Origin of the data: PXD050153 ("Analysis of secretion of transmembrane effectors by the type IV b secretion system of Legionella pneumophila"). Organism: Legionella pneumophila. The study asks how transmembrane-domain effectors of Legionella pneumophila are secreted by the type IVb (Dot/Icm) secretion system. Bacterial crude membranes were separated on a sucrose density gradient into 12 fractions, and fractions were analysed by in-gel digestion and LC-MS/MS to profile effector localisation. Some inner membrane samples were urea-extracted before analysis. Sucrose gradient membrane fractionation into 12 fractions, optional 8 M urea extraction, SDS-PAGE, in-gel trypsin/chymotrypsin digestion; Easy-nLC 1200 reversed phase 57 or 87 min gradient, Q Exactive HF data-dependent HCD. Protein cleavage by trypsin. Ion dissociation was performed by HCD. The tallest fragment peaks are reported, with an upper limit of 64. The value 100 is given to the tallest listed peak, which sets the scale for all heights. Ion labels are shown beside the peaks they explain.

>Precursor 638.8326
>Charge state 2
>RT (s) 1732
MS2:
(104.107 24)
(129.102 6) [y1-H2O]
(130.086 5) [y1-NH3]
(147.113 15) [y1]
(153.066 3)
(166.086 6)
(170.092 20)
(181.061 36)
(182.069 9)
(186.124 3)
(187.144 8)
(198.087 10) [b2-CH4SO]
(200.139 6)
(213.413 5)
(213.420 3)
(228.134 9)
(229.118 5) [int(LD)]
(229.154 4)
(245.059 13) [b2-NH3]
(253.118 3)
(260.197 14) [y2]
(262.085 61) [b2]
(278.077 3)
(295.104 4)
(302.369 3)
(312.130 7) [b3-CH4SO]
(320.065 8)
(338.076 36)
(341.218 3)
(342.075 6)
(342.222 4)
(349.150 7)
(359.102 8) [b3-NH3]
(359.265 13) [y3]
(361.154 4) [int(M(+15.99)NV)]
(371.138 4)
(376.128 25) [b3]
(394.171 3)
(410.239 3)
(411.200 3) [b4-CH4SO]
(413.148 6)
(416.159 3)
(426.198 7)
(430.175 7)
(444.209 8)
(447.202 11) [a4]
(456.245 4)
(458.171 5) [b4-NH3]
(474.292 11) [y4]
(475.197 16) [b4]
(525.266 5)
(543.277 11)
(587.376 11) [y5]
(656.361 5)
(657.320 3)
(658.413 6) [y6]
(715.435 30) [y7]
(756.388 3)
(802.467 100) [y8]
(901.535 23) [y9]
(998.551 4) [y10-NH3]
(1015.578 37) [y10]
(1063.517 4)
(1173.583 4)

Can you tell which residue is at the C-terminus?
Lysine, symbol K.

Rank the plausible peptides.
#1 NM(+15.99)NVSGALDVLK, 0.99

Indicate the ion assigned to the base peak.
m/z 802.467, ion y8, the last 8 residues (SGALDVLK), charge 1+.